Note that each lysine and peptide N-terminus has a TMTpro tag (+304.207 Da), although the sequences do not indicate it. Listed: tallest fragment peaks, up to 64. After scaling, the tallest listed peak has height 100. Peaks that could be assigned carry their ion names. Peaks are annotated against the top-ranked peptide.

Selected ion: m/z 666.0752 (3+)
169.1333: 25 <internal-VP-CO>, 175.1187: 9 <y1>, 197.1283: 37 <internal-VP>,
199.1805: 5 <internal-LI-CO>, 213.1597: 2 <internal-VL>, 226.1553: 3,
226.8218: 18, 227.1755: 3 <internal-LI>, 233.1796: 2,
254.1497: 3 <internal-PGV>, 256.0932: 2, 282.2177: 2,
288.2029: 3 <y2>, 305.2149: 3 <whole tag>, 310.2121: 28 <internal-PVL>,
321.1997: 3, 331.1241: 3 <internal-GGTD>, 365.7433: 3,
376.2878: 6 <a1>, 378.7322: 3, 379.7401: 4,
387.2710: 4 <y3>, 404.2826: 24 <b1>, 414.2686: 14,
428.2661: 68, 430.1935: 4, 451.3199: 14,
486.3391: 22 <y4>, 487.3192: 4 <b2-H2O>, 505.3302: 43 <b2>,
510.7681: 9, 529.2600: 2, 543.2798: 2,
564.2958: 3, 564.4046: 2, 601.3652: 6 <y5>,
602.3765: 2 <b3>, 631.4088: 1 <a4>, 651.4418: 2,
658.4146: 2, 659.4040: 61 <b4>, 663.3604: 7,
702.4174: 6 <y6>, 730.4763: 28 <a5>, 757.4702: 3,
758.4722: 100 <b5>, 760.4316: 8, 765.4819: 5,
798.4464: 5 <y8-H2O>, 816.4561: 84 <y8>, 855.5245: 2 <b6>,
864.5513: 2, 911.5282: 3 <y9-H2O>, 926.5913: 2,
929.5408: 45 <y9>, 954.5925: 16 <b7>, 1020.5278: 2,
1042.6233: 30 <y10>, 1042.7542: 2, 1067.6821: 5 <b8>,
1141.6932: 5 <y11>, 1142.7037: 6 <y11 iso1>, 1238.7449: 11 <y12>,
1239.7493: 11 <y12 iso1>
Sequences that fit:
1. VTPGVPVLIGGTDVVLR - almost certain
Calculated monoisotopic mass: 1995.2053 Da
Error: -0.8 ppm
Cleavages seen: 15 of 16
Precursor neutral mass: 1995.204 Da
Stretches of unproven order: none

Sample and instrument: The peptides come from proteins digested with trypsin. Which instrument? Orbitrap Fusion Lumos.